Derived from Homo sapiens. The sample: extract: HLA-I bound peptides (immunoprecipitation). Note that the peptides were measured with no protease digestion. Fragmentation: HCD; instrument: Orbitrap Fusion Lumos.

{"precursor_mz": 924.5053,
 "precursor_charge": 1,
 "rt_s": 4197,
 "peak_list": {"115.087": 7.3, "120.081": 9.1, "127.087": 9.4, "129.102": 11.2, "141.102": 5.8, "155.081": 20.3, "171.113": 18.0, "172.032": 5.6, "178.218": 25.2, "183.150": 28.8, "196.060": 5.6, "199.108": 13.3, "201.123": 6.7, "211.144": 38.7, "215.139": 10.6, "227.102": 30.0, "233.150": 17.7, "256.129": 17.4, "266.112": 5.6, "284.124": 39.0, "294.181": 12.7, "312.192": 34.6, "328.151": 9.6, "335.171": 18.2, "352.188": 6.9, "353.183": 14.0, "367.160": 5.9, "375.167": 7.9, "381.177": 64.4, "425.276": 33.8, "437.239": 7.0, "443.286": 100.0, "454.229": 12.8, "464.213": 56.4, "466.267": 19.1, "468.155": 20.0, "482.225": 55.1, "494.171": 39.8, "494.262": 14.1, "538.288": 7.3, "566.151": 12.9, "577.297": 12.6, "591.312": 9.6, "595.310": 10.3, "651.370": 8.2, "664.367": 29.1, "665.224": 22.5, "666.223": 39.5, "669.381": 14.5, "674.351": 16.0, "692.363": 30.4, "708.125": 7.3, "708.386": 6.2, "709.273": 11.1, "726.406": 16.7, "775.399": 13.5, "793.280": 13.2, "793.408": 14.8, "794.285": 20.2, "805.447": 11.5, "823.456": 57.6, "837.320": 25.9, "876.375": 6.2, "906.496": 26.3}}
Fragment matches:
* 443.29 = y4
* 381.18 = internal-PGPE
* 823.46 = y8
* 464.21 = b5-H2O
* 482.23 = b5
* 284.12 = internal-GPE
* 211.14 = internal-PL
* 312.19 = internal-PLT
* 425.28 = y4-H2O
* 692.36 = b7
* 227.10 = internal-PE
* 664.37 = a7
* 183.15 = internal-PL-CO
* 906.50 = p-H2O
* 155.08 = internal-PG
* 335.17 = b4-H2O
* 171.11 = a2
* 233.15 = y2
* 256.13 = b3
* 726.41 = y7
* 674.35 = b7-H2O
* 793.41 = b8
* 669.38 = y6
* 353.18 = b4
* 775.40 = b8-H2O
* 199.11 = b2
* 454.23 = a5
* 294.18 = internal-PLT-H2O
* 805.45 = y8-H2O
* 215.14 = y2-H2O
* 591.31 = internal-PGPEPL
* 127.09 = internal-PG-CO
* 651.37 = y6-H2O
* 538.29 = internal-PEPLT
* 437.24 = internal-PEPL
* 708.39 = y7-H2O
* 266.11 = internal-GPE-H2O
Candidates:
1. TPGPEPLTL (confidence 0.99)
Modifications: none
Explained intensity: 71%
Bond coverage: 7 of 8
Observed mass: 923.498 Da
Order not shown by the fragments: P6-L7